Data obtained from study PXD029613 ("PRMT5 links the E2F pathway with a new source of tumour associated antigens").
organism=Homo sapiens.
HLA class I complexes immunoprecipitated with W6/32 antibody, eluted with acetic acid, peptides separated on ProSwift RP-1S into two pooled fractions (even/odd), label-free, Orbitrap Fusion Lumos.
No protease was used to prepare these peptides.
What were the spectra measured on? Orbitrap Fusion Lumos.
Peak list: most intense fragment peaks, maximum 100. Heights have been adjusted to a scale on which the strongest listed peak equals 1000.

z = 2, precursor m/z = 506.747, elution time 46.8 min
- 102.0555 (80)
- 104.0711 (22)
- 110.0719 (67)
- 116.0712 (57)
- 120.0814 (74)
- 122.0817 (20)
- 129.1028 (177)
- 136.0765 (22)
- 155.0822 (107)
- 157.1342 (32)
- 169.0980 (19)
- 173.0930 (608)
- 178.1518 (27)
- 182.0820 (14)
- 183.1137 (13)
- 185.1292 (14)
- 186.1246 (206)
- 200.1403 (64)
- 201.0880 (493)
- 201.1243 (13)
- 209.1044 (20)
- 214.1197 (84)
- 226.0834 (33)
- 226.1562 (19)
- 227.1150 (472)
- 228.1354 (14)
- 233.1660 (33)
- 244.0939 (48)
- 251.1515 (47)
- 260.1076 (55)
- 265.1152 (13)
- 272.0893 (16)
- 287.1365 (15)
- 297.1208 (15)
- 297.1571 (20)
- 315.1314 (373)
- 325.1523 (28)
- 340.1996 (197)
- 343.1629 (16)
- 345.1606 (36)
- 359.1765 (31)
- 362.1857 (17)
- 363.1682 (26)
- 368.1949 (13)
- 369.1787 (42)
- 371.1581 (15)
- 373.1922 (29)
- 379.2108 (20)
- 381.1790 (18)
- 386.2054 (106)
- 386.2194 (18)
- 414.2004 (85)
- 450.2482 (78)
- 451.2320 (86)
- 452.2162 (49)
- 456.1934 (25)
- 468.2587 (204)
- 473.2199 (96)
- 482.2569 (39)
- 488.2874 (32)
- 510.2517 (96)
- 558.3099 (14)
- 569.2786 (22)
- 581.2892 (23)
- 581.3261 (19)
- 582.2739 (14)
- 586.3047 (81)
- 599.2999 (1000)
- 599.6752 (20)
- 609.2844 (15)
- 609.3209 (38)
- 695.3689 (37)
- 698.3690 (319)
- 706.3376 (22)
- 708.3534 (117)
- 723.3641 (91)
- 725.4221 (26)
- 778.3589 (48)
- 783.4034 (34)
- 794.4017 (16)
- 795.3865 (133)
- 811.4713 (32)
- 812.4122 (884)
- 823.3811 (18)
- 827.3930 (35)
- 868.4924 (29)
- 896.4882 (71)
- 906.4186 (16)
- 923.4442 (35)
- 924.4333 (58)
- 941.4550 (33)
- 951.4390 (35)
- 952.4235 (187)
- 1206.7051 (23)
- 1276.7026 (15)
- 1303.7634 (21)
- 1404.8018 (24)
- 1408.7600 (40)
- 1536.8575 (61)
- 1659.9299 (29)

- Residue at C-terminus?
  Alanine, A.

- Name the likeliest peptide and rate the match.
  AENVMQIHA (99%)

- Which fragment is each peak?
  102.06 immonium E, 110.07 immonium H, 173.09 a2, 186.12 int(NV-CO), 201.09 b2, 209.10 y2-H2O, 214.12 int(NV), 226.08 int(EN-H2O), 227.12 y2, 244.09 int(EN), 251.15 int(IH), 260.11 int(MQ), 287.14 a3, 297.12 b3-H2O, 315.13 b3, 325.15 int(ENV-H2O), 340.20 y3, 343.16 int(ENV), 345.16 int(NVM), 359.18 int(VMQ), 373.19 int(MQI), 379.21 int(QIH), 386.21 a4, 414.20 b4, 450.25 y4-H2O, 451.23 y4-NH3, 468.26 y4, 473.22 int(NVMQ), 510.25 int(MQIH), 582.27 y5-NH3, 599.30 y5, 698.37 y6, 795.39 y7-NH3, 812.41 y7, 906.42 b8-NH3, 923.44 b8, 924.43 y8-NH3, 941.46 y8

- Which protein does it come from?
  E3 ubiquitin-protein ligase HECTD1 (HECTD1, Q9ULT8), residues 2145 to 2153.

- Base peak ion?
  The ion observed at m/z 599.2999 is y5. It represents the last 5 residues (MQIHA), charge 1+.

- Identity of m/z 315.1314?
  mz=315.1314; ion=b3; description=the first 3 residues (AEN), charge 1+